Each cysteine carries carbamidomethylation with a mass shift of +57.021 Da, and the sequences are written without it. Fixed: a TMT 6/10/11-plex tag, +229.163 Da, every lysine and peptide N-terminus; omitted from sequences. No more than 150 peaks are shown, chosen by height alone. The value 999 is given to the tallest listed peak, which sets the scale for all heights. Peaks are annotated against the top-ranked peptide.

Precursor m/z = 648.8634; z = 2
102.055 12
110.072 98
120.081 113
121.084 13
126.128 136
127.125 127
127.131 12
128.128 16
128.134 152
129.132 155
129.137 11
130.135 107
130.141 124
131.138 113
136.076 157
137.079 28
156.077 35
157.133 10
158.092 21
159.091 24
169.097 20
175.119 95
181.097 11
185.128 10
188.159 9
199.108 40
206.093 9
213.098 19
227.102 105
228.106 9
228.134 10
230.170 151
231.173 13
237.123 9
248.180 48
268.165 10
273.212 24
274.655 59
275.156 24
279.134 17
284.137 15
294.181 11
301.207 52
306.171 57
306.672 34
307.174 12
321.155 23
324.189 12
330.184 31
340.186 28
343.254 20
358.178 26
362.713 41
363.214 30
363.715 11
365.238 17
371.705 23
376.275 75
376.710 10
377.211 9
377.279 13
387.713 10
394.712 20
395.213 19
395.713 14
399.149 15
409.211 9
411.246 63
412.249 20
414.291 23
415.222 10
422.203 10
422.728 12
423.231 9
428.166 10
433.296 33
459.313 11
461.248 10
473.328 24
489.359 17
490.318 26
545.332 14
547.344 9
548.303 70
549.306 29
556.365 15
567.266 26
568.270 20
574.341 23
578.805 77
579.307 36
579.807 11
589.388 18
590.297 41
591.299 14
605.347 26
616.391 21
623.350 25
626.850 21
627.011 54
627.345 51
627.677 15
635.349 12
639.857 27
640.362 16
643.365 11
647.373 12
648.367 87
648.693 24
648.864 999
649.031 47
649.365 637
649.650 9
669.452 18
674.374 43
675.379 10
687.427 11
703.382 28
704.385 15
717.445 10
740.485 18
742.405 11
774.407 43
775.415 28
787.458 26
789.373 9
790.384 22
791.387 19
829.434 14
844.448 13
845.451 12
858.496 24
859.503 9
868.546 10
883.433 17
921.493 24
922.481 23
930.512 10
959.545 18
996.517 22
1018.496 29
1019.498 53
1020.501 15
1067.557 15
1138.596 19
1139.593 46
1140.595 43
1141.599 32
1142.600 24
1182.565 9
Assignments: 175.119: y1+; 623.350: y5+; 883.433: y7+; 996.517: y8+; 301.207: b1+; 414.291: b2+; 545.332: b3+; 674.374: b4+; 787.458: b5+; 858.496: b6+; 959.545: b7+; 158.092: y1-NH3+; 321.155: y2-NH3+; 422.203: y3-NH3+; 273.212: a1+; 639.857: parent-H2O++; 648.864: parent++; 102.055: imm E; 136.076: imm Y; 230.170: tag ion; 126.128: tag reporter; 127.125: tag reporter; 127.131: tag reporter; 128.128: tag reporter; 128.134: tag reporter; 129.132: tag reporter; 129.137: tag reporter; 130.135: tag reporter; 130.141: tag reporter; 131.138: tag reporter; 137.079: imm Y iso1; 231.173: tag ion iso1; 640.362: parent-H2O++ iso1; 649.365: parent++ iso1; 675.379: b4+ iso1; 859.503: b6+ iso1
ID: ALMELATYR
Match probability: 0.99
PTMs: only the fixed ones | Elemental formula: C55[13C]4H98N13[15N]O16S | Precursor mass error: +0.9 ppm | Explained intensity: 54% | Precursor neutral mass: 1295.712 Da | Peptide ends: one end was not made by the enzyme | Order taken from the database: none

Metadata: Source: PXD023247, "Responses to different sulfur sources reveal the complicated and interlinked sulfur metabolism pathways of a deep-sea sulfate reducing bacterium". Sample source (organism): Oceanidesulfovibrio marinus. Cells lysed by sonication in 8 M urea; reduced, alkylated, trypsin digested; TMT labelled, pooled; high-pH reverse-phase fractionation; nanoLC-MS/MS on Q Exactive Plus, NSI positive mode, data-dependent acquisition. Recorded for this sample: run type: fraction series; strain: CS1; material: cells. The digest was prepared with trypsin. For these measurements the instrument was Q Exactive Plus and fragmentation was done by HCD.